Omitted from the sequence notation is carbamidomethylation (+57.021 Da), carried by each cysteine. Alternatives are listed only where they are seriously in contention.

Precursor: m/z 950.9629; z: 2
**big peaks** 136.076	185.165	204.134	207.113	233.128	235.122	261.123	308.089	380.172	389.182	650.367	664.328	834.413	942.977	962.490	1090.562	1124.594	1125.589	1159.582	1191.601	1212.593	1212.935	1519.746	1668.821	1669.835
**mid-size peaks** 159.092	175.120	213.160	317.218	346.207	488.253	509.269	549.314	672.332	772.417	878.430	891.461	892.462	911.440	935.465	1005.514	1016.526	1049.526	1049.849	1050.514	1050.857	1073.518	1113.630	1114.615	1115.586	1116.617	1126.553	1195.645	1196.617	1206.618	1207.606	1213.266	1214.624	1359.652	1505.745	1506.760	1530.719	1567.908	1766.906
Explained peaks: y(2) 204.134, y(3) 317.218, y(5) 549.314, y(6) 664.328, y(8) 891.461, y(9) 962.490, y(10) 1090.562, y(11) 1191.601, y(15) 1519.746, y(10)-NH3 1073.518, a(2) 207.113, y(8) 13C 892.462
Putative IDs:
1. SFFN[+0.9840]GGVTQAQVDTMIGK (good, 95%)
Formula: C83H129N21O28S
Explained intensity: 19%
Bond coverage: 9 of 17
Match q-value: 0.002
Measured neutral mass: 1899.911 Da
Residues whose order the peaks leave open: S1-F3, N4-V7, Q11-V12, T14-M15, G17-K18

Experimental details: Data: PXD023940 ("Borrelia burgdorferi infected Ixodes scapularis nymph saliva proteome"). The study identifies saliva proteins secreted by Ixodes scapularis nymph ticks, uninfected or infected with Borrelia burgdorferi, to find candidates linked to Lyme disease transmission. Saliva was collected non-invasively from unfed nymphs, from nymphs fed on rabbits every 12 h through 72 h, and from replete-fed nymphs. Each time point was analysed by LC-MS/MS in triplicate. Conditions of this sample: organism: Ixodes scapularis; material: saliva. Protease for the digest: trypsin. These spectra were measured on Q Exactive.